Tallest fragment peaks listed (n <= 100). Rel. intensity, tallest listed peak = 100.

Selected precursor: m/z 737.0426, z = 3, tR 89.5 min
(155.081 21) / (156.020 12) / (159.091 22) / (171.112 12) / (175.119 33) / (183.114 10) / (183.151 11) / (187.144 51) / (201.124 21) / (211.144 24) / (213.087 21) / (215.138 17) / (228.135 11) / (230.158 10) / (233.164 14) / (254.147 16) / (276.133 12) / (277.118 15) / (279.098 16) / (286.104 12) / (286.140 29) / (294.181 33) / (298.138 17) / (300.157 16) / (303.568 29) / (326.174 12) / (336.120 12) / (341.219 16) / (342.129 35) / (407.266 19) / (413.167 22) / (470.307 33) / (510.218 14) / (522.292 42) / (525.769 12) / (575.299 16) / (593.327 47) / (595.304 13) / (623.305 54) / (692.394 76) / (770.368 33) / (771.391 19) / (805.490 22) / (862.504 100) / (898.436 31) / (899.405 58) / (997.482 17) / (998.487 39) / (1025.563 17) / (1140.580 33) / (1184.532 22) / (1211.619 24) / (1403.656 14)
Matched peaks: [(294.181, "y2 +FK"), (407.266, "y3 +L"), (522.292, "y4 +D"), (593.327, "y5 +A"), (692.394, "y6 +V"), (805.490, "y7 +I"), (862.504, "y8 +G"), (1025.563, "y9 +Y"), (1140.580, "y10 +D"), (1211.619, "y11 +A"), (213.087, "b2 +DP"), (342.129, "b3 +E"), (413.167, "b4 +A"), (510.218, "b5 +P"), (623.305, "b6 +I"), (770.368, "b7 +F"), (898.436, "b8 +Q"), (997.482, "b9 +V"), (1403.656, "b13"), (171.112, "internal-VA"), (183.151, "internal-PI-CO"), (211.144, "internal-PI"), (228.135, "internal-QV"), (276.133, "internal-FQ"), (279.098, "internal-DY"), (286.140, "internal-VAD"), (298.138, "internal-PEA"), (300.157, "internal-ADL"), (336.120, "internal-DYG"), (341.219, "internal-GIVA"), (998.487, "b9 iso1")]
Sequence: DPEAPIFQVADYGIVADLFK picked at isotope +1
Posterior probability: 70%
Runners-up: DPEAPIFQ(deam)VADYGIVADLFK (prob. 20%)
The extra dalton could be deamidation or an isotope peak.
Protein: Electron transfer flavoprotein subunit alpha, mitochondrial (ETFA, Q2KJE4)
Protein positions: 302-321
Measured neutral mass: 2208.106 Da (M+1 peak)

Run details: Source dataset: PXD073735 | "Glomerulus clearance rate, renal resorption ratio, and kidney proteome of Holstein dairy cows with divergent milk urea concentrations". The sample was sourced from Bos taurus. Kidney cortex and medulla powder was lysed, separated by SDS-PAGE, and each lane cut into 10 slices for in-gel trypsin digestion. Peptides were run on EASY-nLC 1200 C18 nanoLC with a Q Exactive HF Orbitrap; slice data merged per animal. The sample: strain: German Holstein; material: kidney cortex and medulla; medium: total mixed ration, 15% crude protein. Proteolysis was carried out with trypsin. The instrument in this experiment was Q Exactive HF.